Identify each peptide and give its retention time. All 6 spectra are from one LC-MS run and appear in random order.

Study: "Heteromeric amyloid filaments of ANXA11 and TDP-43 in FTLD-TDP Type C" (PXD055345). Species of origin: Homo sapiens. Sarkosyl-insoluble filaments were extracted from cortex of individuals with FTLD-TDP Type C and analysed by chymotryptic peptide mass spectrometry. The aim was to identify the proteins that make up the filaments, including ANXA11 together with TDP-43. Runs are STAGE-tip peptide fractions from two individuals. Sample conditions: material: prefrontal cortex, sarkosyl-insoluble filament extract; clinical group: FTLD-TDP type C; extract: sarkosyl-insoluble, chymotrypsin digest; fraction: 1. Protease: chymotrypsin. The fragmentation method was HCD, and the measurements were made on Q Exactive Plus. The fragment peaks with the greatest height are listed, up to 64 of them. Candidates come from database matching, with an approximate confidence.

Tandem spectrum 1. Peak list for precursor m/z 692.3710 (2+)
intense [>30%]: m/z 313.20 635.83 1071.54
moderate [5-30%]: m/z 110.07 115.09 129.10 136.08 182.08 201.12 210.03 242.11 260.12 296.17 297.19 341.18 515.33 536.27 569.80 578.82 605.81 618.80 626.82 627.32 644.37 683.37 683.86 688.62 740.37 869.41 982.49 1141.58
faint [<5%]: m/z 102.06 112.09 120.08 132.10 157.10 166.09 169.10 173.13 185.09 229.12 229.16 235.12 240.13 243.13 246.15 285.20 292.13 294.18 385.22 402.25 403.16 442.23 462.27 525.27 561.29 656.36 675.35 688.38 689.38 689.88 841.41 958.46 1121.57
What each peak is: 132.10 (y1), 246.15 (y2), 402.25 (y3), 515.33 (y4), 644.37 (y5), 1071.54 (y9), 536.27 (y9^2+), 157.10 (b2), 313.20 (b3), 740.37 (b7), 869.41 (b8), 982.49 (b9), 569.80 (b10^2+), 626.82 (b11^2+), 229.12 (y2-17), 385.22 (y3-17), 605.81 (y10-17^2+), 296.17 (b3-17), 1121.57 (b10-17), 561.29 (b10-17^2+), 129.10 (a2), 285.20 (a3), 841.41 (a8), 683.37 (p-18^2+), 683.86 (p-17^2+), 185.09 (internal PS), 243.13 (internal EL), 102.06 (imm. E), 112.09 (imm. R-17)
Possible sequences:
1. VGRPSNEELRNL: 99%
Recorded at 41.0 min

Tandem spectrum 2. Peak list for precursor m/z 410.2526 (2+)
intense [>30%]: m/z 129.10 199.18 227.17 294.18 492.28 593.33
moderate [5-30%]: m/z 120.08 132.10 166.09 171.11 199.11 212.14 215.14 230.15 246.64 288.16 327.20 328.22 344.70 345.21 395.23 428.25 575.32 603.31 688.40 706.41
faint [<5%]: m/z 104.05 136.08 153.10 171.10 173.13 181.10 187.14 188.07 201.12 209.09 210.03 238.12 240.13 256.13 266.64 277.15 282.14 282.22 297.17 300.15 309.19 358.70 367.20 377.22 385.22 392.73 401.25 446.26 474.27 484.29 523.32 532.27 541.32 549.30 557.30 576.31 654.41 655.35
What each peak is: 166.09 (y1), 294.18 (y2), 395.23 (y3), 492.28 (y4), 246.64 (y4^2+), 593.33 (y5), 297.17 (y5^2+), 706.41 (y6), 227.17 (b2), 328.22 (b3), 654.41 (b6), 277.15 (y2-17), 377.22 (y3-18), 474.27 (y4-18), 575.32 (y5-18), 288.16 (y5-18^2+), 688.40 (y6-18), 344.70 (y6-18^2+), 199.18 (a2), 401.25 (p-18^2+), 171.11 (internal TP-28), 181.10 (internal TP-18), 187.14 (internal LT-28), 199.11 (internal TP), 212.14 (internal TK-18), 215.14 (internal LT), 230.15 (internal TK), 282.14 (internal TPT-18), 300.15 (internal TPT), 309.19 (internal PTK-18), 327.20 (internal PTK), 428.25 (internal TPTK), 120.08 (imm. F)
Possible sequences:
1. ILTPTKF: 99%
Recorded at 59.8 min

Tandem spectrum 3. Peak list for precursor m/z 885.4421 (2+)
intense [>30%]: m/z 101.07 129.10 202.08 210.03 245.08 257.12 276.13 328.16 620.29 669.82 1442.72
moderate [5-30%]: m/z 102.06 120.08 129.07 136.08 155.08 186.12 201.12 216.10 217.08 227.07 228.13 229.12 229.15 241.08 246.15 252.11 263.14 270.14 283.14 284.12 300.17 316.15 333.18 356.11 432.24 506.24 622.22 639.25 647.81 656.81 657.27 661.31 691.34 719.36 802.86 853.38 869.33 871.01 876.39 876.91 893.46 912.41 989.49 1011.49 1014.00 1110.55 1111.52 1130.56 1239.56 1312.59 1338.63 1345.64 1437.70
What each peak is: 246.15 (y2), 333.18 (y3), 432.24 (y4), 1442.72 (y13), 129.07 (b2), 257.12 (b3), 328.16 (b4), 1111.52 (b11), 1239.56 (b12), 620.29 (b12^2+), 1338.63 (b13), 669.82 (b13^2+), 1437.70 (b14), 719.36 (b14^2+), 228.13 (y2-18), 229.12 (y2-17), 316.15 (y3-17), 661.31 (b13-17^2+), 101.07 (a2), 300.17 (a4), 202.08 (internal SN), 216.10 (internal SQ), 217.08 (internal ED-28), 227.07 (internal ED-18), 245.08 (internal ED), 102.06 (imm. E)
Possible sequences:
1. AGQAPSQEDRAQVVSNL: 99%
Recorded at 50.6 min

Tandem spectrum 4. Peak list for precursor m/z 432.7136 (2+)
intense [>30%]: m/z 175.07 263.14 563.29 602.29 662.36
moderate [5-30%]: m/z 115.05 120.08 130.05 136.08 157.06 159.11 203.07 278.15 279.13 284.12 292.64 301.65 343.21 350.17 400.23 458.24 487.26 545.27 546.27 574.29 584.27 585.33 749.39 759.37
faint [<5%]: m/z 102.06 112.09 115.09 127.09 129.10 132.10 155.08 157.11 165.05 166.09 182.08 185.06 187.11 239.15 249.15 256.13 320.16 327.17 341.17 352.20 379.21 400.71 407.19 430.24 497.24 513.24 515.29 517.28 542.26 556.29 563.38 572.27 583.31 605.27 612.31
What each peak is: 166.09 (y1), 263.14 (y2), 320.16 (y3), 407.19 (y4), 563.29 (y5), 662.36 (y6), 749.39 (y7), 203.07 (b2), 458.24 (b4), 545.27 (b5), 602.29 (b6), 301.65 (b6^2+), 350.17 (b7^2+), 546.27 (y5-17), 185.06 (b2-18), 284.12 (b3-18), 292.64 (b6-18^2+), 341.17 (b7-18^2+), 175.07 (a2), 430.24 (a4), 517.28 (a5), 574.29 (a6), 127.09 (internal GP-28), 155.08 (internal GP), 159.11 (internal SV-28), 187.11 (internal SV), 343.21 (internal SVR), 400.23 (internal VRSG), 112.09 (imm. R-17), 120.08 (imm. F)
Possible sequences:
1. DSVRSGPF: 99%
Recorded at 34.9 min

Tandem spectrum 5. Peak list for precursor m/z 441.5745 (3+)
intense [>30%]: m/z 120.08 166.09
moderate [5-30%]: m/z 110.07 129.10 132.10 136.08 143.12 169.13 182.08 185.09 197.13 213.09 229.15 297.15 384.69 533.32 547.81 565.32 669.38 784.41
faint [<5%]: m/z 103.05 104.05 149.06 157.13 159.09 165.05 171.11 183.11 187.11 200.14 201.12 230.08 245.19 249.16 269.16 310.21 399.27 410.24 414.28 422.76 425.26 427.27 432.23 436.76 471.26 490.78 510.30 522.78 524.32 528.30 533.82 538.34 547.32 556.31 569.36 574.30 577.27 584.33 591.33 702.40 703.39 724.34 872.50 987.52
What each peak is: 166.09 (y1), 200.14 (b2), 427.27 (b4), 574.30 (b5), 702.40 (b6), 872.50 (b8), 436.76 (b8^2+), 987.52 (b9), 522.78 (b10^2+), 183.11 (b2-17), 297.15 (b3-17), 410.24 (b4-17), 510.30 (b5-64), 399.27 (a4), 143.12 (internal LG-28), 171.11 (internal LG), 230.08 (internal GDG), 104.05 (imm. M), 120.08 (imm. F)
Possible sequences:
1. KANIM[Oxidation]KLGDGLF: 99%
Recorded at 74.1 min

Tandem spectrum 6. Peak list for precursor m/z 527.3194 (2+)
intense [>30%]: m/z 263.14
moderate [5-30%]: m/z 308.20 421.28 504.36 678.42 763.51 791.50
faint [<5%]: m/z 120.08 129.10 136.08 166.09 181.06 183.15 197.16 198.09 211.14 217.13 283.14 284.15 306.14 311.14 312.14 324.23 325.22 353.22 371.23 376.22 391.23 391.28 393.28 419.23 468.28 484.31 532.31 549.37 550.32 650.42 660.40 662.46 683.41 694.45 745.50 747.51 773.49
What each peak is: 166.09 (y1), 263.14 (y2), 376.22 (y3), 683.41 (y6), 371.23 (b3), 468.28 (b4), 678.42 (b6), 791.50 (b7), 353.22 (b3-18), 660.40 (b6-18), 773.49 (b7-18), 650.42 (a6), 763.51 (a7), 183.15 (internal PL-28), 211.14 (internal PL), 308.20 (internal PPL), 324.23 (internal PLI), 421.28 (internal PPLI), 120.08 (imm. F)
Possible sequences:
1. KLEPPLIPF: 99%
Recorded at 96.8 min